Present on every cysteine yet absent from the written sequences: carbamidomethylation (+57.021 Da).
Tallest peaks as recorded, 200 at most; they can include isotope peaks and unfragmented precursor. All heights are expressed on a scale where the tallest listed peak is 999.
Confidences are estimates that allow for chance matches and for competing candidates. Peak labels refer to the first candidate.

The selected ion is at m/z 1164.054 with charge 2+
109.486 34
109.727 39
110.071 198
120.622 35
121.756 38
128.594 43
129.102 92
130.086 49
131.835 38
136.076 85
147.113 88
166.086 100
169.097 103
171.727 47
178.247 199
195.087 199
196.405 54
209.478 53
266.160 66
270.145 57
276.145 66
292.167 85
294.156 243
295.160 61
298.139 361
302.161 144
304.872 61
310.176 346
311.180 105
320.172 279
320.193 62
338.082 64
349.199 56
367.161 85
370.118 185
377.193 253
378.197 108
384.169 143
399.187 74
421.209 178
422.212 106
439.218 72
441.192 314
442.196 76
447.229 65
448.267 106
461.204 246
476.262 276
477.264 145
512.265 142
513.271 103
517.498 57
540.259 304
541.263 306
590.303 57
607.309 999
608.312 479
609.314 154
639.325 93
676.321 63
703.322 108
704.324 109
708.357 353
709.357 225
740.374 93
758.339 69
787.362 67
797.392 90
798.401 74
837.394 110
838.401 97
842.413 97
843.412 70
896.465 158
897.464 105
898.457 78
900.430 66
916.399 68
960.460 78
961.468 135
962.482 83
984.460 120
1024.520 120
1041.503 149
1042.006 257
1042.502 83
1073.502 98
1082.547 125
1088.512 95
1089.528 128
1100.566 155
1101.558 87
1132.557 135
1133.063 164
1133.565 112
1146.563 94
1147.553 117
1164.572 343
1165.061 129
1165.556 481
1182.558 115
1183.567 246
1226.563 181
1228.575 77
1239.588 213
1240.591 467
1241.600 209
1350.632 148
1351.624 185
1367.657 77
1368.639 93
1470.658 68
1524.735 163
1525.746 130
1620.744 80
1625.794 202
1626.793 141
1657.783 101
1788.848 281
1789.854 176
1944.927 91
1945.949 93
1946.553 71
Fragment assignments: 110.07 [Imm-H]; 129.10 [y1-H2O]; 130.09 [y1-NH3]; 136.08 [Imm-Y]; 147.11 [y1]; 270.15 [int. TPA]; 292.17 [y2-H2O]; 294.16 [int. HGV]; 295.16 [int. HGV 13C]; 298.14 [int. PAE]; 310.18 [y2]; 311.18 [y2 13C]; 320.17 [b3-CH4SO]; 377.19 [b4-CH4SO]; 378.20 [b4-CH4SO 13C]; 384.17 [b3]; 399.19 [int. ETPA]; 421.21 [y3-H2O]; 422.21 [y3-H2O 13C]; 439.22 [y3]; 441.19 [b4]; 442.20 [b4 13C]; 461.20 [int. PAEY]; 476.26 [b5-CH4SO]; 477.26 [b5-CH4SO 13C]; 512.27 [a5]; 540.26 [b5]; 607.31 [y5]; 608.31 [y5 13C]; 609.31 [y5 13C2]; 639.33 [b6-CH4SO]; 703.32 [b6]; 708.36 [y6]; 709.36 [y6 13C]; 740.37 [b7-CH4SO]; 797.39 [b8-CH4SO]; 798.40 [b8-CH4SO 13C]; 837.39 [y7]; 838.40 [y7 13C]; 896.47 [b9-CH4SO]; 897.46 [b9-CH4SO 13C]; 900.43 [b17-H2O++]; 960.46 [b9]; 984.46 [y8]; 1024.52 [b10-CH4SO]; 1088.51 [b10]; 1182.56 [y10]; 1239.59 [y11]; 1367.66 [y12]
Sequences that fit: {"VM[Oxidation]HGVYTGVQGPTFETPAEYK": "secure, 99%"}
Calculated mass: 2326.0940 Da; Bond coverage: 14 of 20; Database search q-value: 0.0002; Measured neutral mass: 2326.093 Da; Order not shown by the fragments: V1-H3, T7-V9, P12-T13, P17-A18

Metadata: The sample analysed here came from Prevotella intermedia ATCC 25611 = DSM 20706. Experimental condition: strain: ATCC 25611. The sample was digested using trypsin. Fragmentation was carried out by HCD, with Orbitrap Fusion Lumos as the instrument.